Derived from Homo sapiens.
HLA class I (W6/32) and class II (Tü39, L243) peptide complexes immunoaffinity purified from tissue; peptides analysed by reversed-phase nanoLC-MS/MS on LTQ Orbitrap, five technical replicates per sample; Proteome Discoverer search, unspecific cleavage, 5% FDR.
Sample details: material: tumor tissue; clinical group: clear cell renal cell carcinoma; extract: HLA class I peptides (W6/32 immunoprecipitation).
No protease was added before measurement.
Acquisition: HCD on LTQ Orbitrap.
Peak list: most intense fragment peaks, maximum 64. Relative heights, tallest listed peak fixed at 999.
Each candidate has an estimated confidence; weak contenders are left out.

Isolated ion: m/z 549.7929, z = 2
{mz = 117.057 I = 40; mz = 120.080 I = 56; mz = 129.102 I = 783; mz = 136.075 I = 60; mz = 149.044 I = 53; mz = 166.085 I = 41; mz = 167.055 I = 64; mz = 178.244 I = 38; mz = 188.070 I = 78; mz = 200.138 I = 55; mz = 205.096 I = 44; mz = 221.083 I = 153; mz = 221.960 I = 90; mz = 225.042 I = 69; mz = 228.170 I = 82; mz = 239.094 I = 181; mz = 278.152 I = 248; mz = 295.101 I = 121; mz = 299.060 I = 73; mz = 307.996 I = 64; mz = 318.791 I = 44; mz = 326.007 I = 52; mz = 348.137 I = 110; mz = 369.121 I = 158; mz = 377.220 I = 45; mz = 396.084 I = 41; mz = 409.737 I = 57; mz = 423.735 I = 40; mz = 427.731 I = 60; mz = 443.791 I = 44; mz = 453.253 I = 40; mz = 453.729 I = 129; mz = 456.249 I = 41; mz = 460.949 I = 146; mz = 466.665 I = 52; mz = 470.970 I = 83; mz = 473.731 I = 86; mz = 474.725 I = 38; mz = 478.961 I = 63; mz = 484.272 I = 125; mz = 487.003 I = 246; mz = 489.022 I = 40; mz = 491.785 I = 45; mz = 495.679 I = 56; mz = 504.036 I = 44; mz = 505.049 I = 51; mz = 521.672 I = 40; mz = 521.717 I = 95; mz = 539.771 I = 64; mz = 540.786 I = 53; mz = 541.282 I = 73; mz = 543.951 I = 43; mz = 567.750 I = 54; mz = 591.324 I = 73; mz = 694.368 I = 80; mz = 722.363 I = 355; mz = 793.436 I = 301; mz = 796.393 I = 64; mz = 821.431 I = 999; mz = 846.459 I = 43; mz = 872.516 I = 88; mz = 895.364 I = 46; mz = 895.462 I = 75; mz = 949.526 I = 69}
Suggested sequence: VRTSFMVKM [0.95]
Mods: none
Calculated monoisotopic mass: 1097.5726 Da
Precursor error: -1.2 ppm
Intensity explained: 34%
Source protein: Rho GTPase-activating protein 31 (ARHGAP31, Q2M1Z3)
Location: 1186-1194
Measured neutral mass: 1097.571 Da
Residues the ladder does not order: V1-F5
Annotation: Imm-F = 120.080 | y2+ = 278.152 | y3+ = 377.220 | prec-H2O++ = 540.786 | prec-NH3++ = 541.282 | b5+ = 591.324 | a6+ = 694.368 | b6+ = 722.363 | a7+ = 793.436 | b7+ = 821.431 | b8+ = 949.526